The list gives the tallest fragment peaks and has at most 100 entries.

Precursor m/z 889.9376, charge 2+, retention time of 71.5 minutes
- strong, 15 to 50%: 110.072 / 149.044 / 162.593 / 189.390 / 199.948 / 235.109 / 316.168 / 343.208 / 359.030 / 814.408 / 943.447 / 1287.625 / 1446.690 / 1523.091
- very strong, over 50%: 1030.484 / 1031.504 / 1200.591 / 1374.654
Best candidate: FSVASSGLSENASQAPAR
Reliability: 90%
PTMs: none | Molecular formula: C74H119N23O28 | Monoisotopic mass: 1777.8595 Da | Intensity explained: 59% | Cleavages seen: 8 of 17 | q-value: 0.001 | Measured neutral mass: 1777.861 Da | Order not shown by the fragments: F1-S2, V3-A4, G7-L8, N11-A15, P16-R18
Fragment ions: 235.109 b2; 316.168 b3-H2O; 343.208 y3; 814.408 y8; 943.447 y9; 1030.484 y10; 1200.591 y12; 1287.625 y13; 1374.654 y14

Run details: The digestion used trypsin. Peptide fragmentation: HCD.